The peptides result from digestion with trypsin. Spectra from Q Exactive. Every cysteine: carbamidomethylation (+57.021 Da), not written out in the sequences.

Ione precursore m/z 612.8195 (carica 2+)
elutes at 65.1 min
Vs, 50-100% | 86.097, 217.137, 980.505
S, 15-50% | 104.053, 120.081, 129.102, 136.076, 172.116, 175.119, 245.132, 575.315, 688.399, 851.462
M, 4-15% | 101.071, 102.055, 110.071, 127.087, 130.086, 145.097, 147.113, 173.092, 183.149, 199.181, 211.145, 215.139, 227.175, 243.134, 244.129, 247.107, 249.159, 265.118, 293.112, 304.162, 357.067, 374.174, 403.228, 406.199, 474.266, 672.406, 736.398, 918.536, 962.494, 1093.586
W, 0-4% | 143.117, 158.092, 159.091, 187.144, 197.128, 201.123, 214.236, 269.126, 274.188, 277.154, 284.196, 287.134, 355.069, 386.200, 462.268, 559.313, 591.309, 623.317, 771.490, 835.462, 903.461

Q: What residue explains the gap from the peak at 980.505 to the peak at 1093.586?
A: Delta = 113.081; match: leucine or isoleucine (L/I) (residue mass 113.084).

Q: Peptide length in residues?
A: It has 10 residues.

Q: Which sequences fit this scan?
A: MLEYLTAVER
Confidence: 99%

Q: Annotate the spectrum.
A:
y1: 175.119
y2: 304.162
y3: 403.228
y4: 474.266
y5: 575.315
y6: 688.399
y7: 851.462
y8: 980.505
y9: 1093.586
b2: 245.132
b3: 374.174
y1-NH3: 158.092
y2-NH3: 287.134
y3-NH3: 386.200
y8-H2O: 962.494
b8-H2O: 903.461
a2: 217.137
int TA-CO: 145.097
int TA: 173.092
int LT-CO: 187.144
int LT-H2O: 197.128
int LT: 215.139
int LE: 243.134
int YL-CO: 249.159
int EY-CO: 265.118
int YL: 277.154
int EY: 293.112
int LEY: 406.199
Imm-L/I: 86.097
Imm-E: 102.055
Imm-M: 104.053
Imm-Y: 136.076

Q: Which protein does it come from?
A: TROVE domain-containing protein (DPMN_110371, A0A9D4KCI8), residues 266 to 275.

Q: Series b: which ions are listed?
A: b2 and b3.

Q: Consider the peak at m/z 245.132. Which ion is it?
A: You are looking at b2 at m/z 245.132, which corresponds to the first 2 residues (ML), charge 1+.